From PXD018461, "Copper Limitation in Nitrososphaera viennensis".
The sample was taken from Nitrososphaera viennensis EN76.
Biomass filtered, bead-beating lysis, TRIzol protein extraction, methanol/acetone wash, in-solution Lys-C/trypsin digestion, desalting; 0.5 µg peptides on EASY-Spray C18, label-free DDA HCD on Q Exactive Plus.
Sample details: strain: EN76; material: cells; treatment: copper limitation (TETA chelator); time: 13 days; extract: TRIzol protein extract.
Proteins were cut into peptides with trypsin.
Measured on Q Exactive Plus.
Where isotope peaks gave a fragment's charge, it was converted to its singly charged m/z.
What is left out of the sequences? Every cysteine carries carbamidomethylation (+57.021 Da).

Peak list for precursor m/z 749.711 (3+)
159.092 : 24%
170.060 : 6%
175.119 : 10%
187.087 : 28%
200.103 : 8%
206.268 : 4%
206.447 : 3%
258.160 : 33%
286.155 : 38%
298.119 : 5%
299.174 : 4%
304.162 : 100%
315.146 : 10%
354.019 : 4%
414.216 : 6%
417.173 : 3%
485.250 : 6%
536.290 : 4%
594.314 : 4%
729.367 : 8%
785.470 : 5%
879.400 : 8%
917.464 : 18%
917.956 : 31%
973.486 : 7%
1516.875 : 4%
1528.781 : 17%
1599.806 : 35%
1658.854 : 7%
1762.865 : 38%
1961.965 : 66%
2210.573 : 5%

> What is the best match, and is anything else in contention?
VWQAYAAVGDDRAVGVLGDER
Assignment confidence: 98%
Next best: nothing close

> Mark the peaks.
159.092 → immonium W
175.119 → y1
200.103 → internal QA
258.160 → a2
286.155 → b2
299.174 → internal AAVG
304.162 → y2
315.146 → internal WQ
414.216 → b3
485.250 → b4
536.290 → y10^2
729.367 → y14^2
917.464 → y18^2
1528.781 → y15
1599.806 → y16
1658.854 → b16
1762.865 → y17
1961.965 → y19

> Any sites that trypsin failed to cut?
Missed after R12; count 1.

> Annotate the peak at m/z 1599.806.
Ion y16 is the peak at m/z 1599.806: the last 16 residues (AAVGDDRAVGVLGDER), charge 1+.